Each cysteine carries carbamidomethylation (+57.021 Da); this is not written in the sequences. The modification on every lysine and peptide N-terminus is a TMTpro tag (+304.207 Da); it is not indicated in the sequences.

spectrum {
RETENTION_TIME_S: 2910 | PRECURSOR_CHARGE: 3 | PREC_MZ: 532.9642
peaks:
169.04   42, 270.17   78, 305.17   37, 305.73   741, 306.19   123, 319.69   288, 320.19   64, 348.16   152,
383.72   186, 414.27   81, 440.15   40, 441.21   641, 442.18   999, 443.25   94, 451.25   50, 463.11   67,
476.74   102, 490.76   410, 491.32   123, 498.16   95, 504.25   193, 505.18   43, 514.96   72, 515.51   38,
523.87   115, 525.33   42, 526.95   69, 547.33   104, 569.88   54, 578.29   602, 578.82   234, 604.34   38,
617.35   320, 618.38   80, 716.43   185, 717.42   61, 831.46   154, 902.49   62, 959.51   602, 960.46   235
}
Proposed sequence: HPVGADVLNNTR
Probability correct: 0.99
PTMs: only the fixed ones | Elemental formula: C62[13C]7H114N20[15N]2O21 | Monoisotopic mass: 1595.8704 Da | Precursor error: +0.2 ppm | Intensity explained: 74% | From protein: Rifampin monooxygenase (KY5_0184, A0A291Q0U3) | Location: 325-336 | Taxon: Streptomyces formicae | Precursor neutral mass: 1595.871 Da | Residues the ladder does not order: N10-R12
Identified fragments: b1 at 442.18, b6^2 at 441.21, y9 at 959.51, y11^2 at 578.29, b7^2 at 490.76, y5 at 617.35, b3^2 at 319.69, y9 M+1 at 960.46, y4 at 504.25, b5^2 at 383.72, y6 at 716.43, y7 at 831.46, b4^2 at 348.16, b8^2 at 547.33, b1 M+1 at 443.25, a1 at 414.27, y5 M+1 at 618.38, b2^2 at 270.17, prec-H2O^3 at 526.95, y8 at 902.49, y6 M+1 at 717.42, y4 M+1 at 505.18, b9^2 at 604.34

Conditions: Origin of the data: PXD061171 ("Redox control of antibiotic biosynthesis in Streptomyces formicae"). The biological source of the sample is Streptomyces formicae. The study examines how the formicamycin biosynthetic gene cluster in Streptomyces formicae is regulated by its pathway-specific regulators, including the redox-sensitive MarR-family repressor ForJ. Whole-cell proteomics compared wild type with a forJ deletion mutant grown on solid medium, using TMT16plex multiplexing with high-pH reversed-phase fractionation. The sample: material: whole-cell biomass; medium: SFM agar; time: 5 days growth. Enzymatic digestion was performed using trypsin. Acquisition details: instrument Orbitrap Eclipse, fragmentation CID. Fragment masses are of low resolution, good to about 0.5 m/z.